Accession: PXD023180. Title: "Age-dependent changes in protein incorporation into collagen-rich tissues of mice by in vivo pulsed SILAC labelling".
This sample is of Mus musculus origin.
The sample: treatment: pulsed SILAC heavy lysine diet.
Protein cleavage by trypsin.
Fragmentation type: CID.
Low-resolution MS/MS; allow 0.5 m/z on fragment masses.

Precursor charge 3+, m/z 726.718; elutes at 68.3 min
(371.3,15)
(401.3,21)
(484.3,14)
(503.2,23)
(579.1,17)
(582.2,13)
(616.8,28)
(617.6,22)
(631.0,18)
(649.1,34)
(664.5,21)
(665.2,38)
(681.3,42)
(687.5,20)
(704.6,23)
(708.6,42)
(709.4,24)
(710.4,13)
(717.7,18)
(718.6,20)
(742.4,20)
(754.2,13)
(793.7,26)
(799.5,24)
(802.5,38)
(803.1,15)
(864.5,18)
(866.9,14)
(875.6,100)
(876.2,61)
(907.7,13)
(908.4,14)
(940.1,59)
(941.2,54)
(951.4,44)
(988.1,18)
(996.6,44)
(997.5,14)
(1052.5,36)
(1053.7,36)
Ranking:
1. ADLEM(ox)QIENLK(+6)EELAYLK(+6), probability 99%
Mods: oxidation on M5, a heavy SILAC label on K11 and a heavy SILAC label on K18; Elemental formula: C83[13C]12H156N22O33S; Monoisotopic mass: 2177.1328 Da; Explained intensity: 28%; Measured neutral mass: 2177.132 Da
Peak labels: 616.8 is y10++, 681.3 is y11++, 742.4 is y6+, 799.5 is b7-H2O+, 875.6 is y14++ or b15++, 940.1 is y15++, 996.6 is y16++